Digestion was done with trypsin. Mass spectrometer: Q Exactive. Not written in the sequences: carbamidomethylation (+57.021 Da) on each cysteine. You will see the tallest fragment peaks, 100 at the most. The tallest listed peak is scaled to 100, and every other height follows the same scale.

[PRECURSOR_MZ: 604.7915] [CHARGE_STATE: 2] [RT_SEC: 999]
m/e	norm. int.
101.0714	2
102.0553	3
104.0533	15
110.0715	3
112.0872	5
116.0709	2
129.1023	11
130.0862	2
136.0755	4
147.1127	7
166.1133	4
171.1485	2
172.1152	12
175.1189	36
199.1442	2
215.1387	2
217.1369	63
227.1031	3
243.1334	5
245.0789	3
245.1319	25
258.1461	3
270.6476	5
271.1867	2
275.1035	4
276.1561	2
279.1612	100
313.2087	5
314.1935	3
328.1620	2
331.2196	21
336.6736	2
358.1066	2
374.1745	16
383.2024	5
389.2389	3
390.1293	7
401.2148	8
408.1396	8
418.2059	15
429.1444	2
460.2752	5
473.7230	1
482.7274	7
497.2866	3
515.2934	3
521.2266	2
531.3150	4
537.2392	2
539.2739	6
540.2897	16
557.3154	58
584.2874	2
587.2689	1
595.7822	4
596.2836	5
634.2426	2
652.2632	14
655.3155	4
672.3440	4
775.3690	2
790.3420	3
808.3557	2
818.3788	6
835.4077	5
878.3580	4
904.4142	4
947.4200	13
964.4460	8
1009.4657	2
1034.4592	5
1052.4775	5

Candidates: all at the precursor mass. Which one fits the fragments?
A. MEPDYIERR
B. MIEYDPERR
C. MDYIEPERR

B
The b and y ions that match come to 5 for A, 17 for B and 8 for C.

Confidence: 99%
Explained peaks:
102.0553: imm. E
104.0533: imm. M
112.0872: imm. R-NH3
136.0755: imm. Y
175.1189: y1
215.1387: internal IE-CO
217.1369: a2
227.1031: internal PE
243.1334: internal IE
245.1319: b2
270.6476: y4-NH3 2+
279.1612: y4 2+
313.2087: y2-H2O
314.1935: y2-NH3
328.1620: y5-NH3 2+
331.2196: y2
336.6736: y5 2+
374.1745: b3
383.2024: internal PER
390.1293: internal EYD-H2O
408.1396: internal EYD
418.2059: y6 2+
473.7230: y7-H2O 2+
482.7274: y7 2+
521.2266: internal IEYD
537.2392: b4
539.2739: y8 2+
540.2897: y4-NH3
557.3154: y4
595.7822: p-H2O 2+
596.2836: p-H2O 2+ 13C
652.2632: b5
655.3155: y5-NH3
672.3440: y5
818.3788: y6-NH3
835.4077: y6
878.3580: b7
947.4200: y7-NH3
964.4460: y7
1034.4592: b8